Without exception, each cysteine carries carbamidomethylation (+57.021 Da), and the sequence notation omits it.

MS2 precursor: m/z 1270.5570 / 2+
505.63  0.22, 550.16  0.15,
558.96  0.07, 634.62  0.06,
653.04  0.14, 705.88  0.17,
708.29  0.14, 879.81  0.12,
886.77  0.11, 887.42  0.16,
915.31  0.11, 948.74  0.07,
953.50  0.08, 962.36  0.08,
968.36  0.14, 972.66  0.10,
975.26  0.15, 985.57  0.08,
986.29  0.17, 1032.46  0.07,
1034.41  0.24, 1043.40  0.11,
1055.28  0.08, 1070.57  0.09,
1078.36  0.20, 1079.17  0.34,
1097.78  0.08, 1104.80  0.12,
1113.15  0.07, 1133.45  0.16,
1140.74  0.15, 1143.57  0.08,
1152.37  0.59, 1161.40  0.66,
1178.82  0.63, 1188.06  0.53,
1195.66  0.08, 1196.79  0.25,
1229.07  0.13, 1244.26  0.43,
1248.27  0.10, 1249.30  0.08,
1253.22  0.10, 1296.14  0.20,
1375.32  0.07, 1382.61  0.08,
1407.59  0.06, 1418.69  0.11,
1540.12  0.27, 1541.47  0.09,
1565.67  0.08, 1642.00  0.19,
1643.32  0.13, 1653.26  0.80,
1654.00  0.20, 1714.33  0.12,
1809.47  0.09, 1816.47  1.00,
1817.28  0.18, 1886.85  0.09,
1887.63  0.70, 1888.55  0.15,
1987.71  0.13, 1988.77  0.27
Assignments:
m/z 653.04: y5
m/z 887.42: y7
m/z 1244.26: y10
m/z 1407.59: y11
m/z 1565.67: y13
m/z 1809.47: y15
m/z 1178.82: y19(2+)
m/z 975.26: b8
m/z 1032.46: b9
m/z 1133.45: b10
m/z 1653.26: b14
m/z 1816.47: b15
m/z 1887.63: b16
m/z 1988.77: b17
m/z 1161.40: b19(2+)
m/z 1188.06: b20-H2O(2+)
m/z 1817.28: b15 iso1
m/z 1888.55: b16 iso1
Likeliest peptide: ALNEM[+15.9949]REDGTYDEIYATWFAE - 99%
Chemical formula: C112H158N26O40S
Intensity explained: 49%
Backbone bonds with an ion: 11 of 20
Source protein: Amino acid ABC transporter substrate-binding protein (PAAT family) (C8U37_101157, A0A2T5IR72)
Residues: 245-265
Organism: Trichococcus patagoniensis
Order taken from the database: A1-L2, N3-R6, E7-D8, D12-I14, W18-F19, A20-E21

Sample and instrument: Material from Trichococcus patagoniensis was analysed. Recorded for this sample: strain: DSM 18806T; material: cells; treatment: growth at 30 °C; extract: French press lysate, in-gel tryptic digest; fraction: gel slice c. Enzyme: trypsin. The measurements used LTQ Orbitrap as the mass spectrometer and CID for fragmentation. Low-resolution MS/MS; allow 0.5 m/z on fragment masses.